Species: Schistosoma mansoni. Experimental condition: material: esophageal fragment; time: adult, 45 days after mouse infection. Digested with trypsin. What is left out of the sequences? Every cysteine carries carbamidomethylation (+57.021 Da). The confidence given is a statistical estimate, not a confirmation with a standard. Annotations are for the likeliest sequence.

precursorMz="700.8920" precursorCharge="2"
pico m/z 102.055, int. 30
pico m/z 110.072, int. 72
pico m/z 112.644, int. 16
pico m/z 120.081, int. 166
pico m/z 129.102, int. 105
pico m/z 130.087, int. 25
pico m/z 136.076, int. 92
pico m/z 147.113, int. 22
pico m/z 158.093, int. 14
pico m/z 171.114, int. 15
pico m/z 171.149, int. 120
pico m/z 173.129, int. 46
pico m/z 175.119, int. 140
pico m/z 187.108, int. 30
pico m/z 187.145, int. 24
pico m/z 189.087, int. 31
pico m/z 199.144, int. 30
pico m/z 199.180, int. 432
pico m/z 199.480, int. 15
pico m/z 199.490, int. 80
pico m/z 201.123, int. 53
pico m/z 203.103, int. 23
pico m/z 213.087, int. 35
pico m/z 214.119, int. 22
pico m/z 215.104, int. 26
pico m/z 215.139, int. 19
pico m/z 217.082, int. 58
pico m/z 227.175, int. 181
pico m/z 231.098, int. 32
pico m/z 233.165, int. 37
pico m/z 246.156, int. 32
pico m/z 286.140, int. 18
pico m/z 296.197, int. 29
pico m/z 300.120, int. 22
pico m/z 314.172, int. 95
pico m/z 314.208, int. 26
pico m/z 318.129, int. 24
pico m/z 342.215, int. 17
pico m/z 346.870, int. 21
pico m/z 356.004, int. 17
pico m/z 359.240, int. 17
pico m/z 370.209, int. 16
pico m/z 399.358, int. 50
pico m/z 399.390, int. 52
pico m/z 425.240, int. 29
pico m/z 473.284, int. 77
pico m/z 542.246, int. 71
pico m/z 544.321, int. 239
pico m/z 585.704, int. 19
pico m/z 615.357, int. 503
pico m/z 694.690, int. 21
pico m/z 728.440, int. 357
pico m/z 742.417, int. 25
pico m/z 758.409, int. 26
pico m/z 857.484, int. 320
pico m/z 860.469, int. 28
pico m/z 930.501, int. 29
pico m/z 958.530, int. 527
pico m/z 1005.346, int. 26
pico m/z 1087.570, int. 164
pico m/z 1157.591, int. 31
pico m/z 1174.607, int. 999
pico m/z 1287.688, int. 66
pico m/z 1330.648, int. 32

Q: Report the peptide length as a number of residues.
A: 13 residues long.

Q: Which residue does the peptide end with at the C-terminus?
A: The residue is arginine (R).

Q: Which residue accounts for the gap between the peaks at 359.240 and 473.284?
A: The spacing of 114.044 matches asparagine (N), whose residue mass is 114.043.

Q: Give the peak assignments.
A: 175.119 -> y1+; 246.156 -> y2+; 359.240 -> y3+; 473.284 -> y4+; 544.321 -> y5+; 615.357 -> y6+; 728.440 -> y7+; 857.484 -> y8+; 958.530 -> y9+; 1087.570 -> y10+; 1174.607 -> y11+; 1287.688 -> y12+; 227.175 -> b2+; 314.208 -> b3+; 158.093 -> y1-NH3+; 342.215 -> y3-NH3+; 296.197 -> b3-H2O+; 425.240 -> b4-H2O+; 199.180 -> a2+; 173.129 -> internal-LS-CO; 189.087 -> internal-SE-CO; 201.123 -> internal-LS; 203.103 -> internal-ET-CO; 213.087 -> internal-ET-H2O; 217.082 -> internal-SE; 231.098 -> internal-ET; 300.120 -> internal-SET-H2O; 314.172 -> internal-ELA; 318.129 -> internal-SET; 370.209 -> internal-LAAN; 102.055 -> immonium E

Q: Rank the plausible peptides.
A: LLSETELAANIAR (99%)

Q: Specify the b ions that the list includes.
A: b2 and b3.

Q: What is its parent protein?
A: PP28 domain-containing protein (A0A3Q0KH82), residues 106 to 118.

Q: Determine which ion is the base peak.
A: m/z: 1174.607 | Ion: y11+ | Description: the last 11 residues (SETELAANIAR), charge 1+